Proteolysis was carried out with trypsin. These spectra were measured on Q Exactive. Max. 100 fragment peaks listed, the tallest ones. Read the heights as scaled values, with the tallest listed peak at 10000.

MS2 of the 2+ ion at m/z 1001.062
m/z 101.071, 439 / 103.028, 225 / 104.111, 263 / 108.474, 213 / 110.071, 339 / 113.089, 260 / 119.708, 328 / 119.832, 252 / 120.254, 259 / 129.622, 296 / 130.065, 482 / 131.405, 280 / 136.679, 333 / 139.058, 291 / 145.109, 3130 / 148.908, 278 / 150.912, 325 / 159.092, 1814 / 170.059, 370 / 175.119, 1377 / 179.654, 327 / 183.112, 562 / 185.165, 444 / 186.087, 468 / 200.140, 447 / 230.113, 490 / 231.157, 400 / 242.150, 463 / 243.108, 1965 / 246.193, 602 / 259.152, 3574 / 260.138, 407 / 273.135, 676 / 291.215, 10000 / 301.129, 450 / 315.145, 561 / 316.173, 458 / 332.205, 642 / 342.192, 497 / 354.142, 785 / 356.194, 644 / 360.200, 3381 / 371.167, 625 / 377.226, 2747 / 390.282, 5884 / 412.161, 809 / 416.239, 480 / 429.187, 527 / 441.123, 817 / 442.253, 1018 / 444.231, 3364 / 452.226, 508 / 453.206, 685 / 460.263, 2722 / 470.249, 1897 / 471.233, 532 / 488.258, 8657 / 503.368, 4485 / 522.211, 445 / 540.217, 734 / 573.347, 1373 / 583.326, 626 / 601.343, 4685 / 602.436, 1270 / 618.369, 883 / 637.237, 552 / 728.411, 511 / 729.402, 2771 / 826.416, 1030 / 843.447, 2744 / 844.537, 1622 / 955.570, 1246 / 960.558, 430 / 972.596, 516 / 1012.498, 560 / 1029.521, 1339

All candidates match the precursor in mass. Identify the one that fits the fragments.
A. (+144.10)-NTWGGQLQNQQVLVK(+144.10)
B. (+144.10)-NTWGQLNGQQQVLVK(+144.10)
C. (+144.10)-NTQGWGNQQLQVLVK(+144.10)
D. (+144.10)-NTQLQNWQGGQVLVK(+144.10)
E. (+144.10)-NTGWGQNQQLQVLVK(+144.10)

Answer: D, (+144.10)-NTQLQNWQGGQVLVK(+144.10). Series b and y, matched ions: 9 for A, 7 for B, 7 for C, 13 for D and 6 for E.

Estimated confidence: 99%
Peaks accounted for: 101.071 is Imm-Q, 145.109 is intact tag, 159.092 is Imm-W, 186.087 is QG internal, 230.113 is TQ internal, 231.157 is a1, 242.150 is QL internal, 243.108 is QN internal, 259.152 is b1, 273.135 is NW-CO internal, 291.215 is y1, 301.129 is NW internal, 315.145 is WQ internal, 332.205 is a2, 342.192 is b2-H2O, 356.194 is LQN internal, 360.200 is b2, 371.167 is QGGQ internal, 390.282 is y2, 429.187 is QNW internal, 460.263 is a3, 470.249 is b3-H2O, 471.233 is b3-NH3, 488.258 is b3, 503.368 is y3, 573.347 is a4, 583.326 is b4-H2O, 601.343 is b4, 602.436 is y4, 729.402 is b5, 826.416 is b6-NH3, 843.447 is b6, 844.537 is y7, 955.570 is y8-NH3, 972.596 is y8, 1012.498 is b7-NH3, 1029.521 is b7